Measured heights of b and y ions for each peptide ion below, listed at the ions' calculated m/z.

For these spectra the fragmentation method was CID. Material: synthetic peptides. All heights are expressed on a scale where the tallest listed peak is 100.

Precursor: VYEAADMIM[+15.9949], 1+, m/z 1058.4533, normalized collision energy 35
392.182[1%] "b3+"
410.178[3%] "y3+"
463.219[2%] "b4+"
525.205[6%] "y4+"
534.256[3%] "b5+"
596.242[5%] "y5+"
649.283[11%] "b6+"
667.279[9%] "y6+"
780.323[54%] "b7+"
796.322[10%] "y7+"
893.407[100%] "b8+"
959.385[1%] "y8+"

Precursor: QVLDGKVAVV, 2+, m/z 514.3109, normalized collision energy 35
217.155[10%] "y2+"
228.134[14%] "b2+"
258.181[1%] "y5++"
288.192[2%] "y3+"
321.184[1%] "b6++"
341.218[9%] "b3+"
344.205[1%] "y7++"
370.719[2%] "b7++"
387.260[4%] "y4+"
400.747[30%] "y8++"
406.237[3%] "b8++"
450.282[2%] "y9++"
455.771[100%] "b9++"
572.377[17%] "y6+"
641.362[3%] "b6+"
687.404[22%] "y7+"
740.430[1%] "b7+"
800.488[38%] "y8+"
811.467[8%] "b8+"
899.556[1%] "y9+"
910.536[9%] "b9+"

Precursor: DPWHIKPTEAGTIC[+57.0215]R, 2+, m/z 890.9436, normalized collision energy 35
335.150[1%] "y2+"
399.166[1%] "b3+"
403.695[1%] "y7++"
448.234[1%] "y3+"
454.219[1%] "y8++"
488.256[1%] "b8++"
536.225[2%] "b4+"
549.281[1%] "y4+"
566.793[1%] "y10++"
588.296[1%] "b10++"
606.303[1%] "y5+"
623.335[1%] "y11++"
649.309[4%] "b5+"
667.330[1%] "b12++"
677.340[2%] "y6+"
691.864[12%] "y12++"
723.872[1%] "b13++"
777.404[2%] "b6+"
784.904[12%] "y13++"
803.888[1%] "b14++"
806.383[1%] "y7+"
833.430[100%] "y14++"
874.457[1%] "b7+"
907.430[1%] "y8+"
975.505[1%] "b8+"
1004.483[14%] "y9+"
1104.547[1%] "b9+"
1132.578[9%] "y10+"
1175.584[1%] "b10+"
1245.662[3%] "y11+"
1333.654[1%] "b12+"
1382.721[1%] "y12+"
1446.738[1%] "b13+"
1568.800[1%] "y13+"
1606.768[1%] "b14+"

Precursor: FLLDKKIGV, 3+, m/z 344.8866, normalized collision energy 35
118.086[1%] "y1+"
175.108[1%] "y2+"
208.647[1%] "y4++"
261.160[11%] "b2+"
272.694[13%] "y5++"
288.192[1%] "y3+"
309.186[1%] "b5++"
330.208[5%] "y6++"
373.234[1%] "b6++"
374.244[1%] "b3+"
386.750[100%] "y7++"
416.287[2%] "y4+"
429.776[1%] "b7++"
443.292[64%] "y8++"
458.287[1%] "b8++"
489.271[4%] "b4+"
544.382[2%] "y5+"
617.366[1%] "b5+"
659.409[2%] "y6+"
745.461[1%] "b6+"
772.493[1%] "y7+"

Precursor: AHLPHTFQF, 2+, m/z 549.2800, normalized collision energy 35
166.086[5%] "y1+"
209.103[23%] "b2+"
210.124[2%] "b4++"
294.145[12%] "y2+"
322.187[25%] "b3+"
329.177[1%] "b6++"
340.164[1%] "y5++"
388.690[1%] "y6++"
402.711[5%] "b7++"
419.240[1%] "b4+"
441.213[5%] "y3+"
445.232[4%] "y7++"
466.741[100%] "b8++"
513.761[11%] "y8++"
542.261[4%] "y4+"
556.299[3%] "b5+"
657.347[7%] "b6+"
679.320[3%] "y5+"
776.373[30%] "y6+"
804.415[30%] "b7+"
889.457[26%] "y7+"
932.474[7%] "b8+"

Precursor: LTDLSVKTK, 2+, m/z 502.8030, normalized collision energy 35
147.113[1%] "y1+"
215.139[23%] "b2+"
248.160[12%] "y2+"
330.166[27%] "b3+"
338.224[7%] "y6++"
376.255[14%] "y3+"
395.737[35%] "y7++"
443.250[13%] "b4+"
446.261[43%] "y8++"
475.324[18%] "y4+"
530.282[5%] "b5+"
562.356[59%] "y5+"
629.350[5%] "b6+"
675.440[33%] "y6+"
757.445[3%] "b7+"
790.467[100%] "y7+"
858.493[11%] "b8+"
891.515[16%] "y8+"